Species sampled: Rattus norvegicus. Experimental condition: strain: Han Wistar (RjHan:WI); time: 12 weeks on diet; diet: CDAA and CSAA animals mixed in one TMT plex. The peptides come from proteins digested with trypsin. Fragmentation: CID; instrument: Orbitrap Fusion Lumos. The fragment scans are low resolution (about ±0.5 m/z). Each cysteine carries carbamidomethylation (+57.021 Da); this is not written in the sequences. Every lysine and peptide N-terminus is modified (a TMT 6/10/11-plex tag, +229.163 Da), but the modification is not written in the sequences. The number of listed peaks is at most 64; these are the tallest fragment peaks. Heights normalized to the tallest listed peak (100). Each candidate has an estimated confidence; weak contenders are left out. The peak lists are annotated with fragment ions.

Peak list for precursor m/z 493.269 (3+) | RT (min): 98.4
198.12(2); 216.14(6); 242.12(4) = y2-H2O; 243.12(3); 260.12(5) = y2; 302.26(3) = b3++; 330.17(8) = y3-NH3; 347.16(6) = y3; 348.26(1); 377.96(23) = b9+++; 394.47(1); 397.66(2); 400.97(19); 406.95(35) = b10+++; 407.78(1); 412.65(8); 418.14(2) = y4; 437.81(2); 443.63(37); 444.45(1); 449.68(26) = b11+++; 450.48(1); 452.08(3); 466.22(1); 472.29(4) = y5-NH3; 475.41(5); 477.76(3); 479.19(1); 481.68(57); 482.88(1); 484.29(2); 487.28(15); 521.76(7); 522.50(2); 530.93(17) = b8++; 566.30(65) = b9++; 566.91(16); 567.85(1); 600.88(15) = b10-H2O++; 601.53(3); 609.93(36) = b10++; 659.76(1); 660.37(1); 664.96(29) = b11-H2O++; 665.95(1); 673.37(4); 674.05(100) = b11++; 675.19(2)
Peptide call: HHVALDSAASQL (0.99)
Share of listed intensity explained: 64% | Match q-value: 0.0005 | From protein: Receptor expression-enhancing protein 6 (Reep6, Q5XI60) | Taxon: Rattus norvegicus | Neutral mass: 1476.785 Da | Termini: one end was not made by the enzyme | Order taken from the database: H1-V3, A4-A8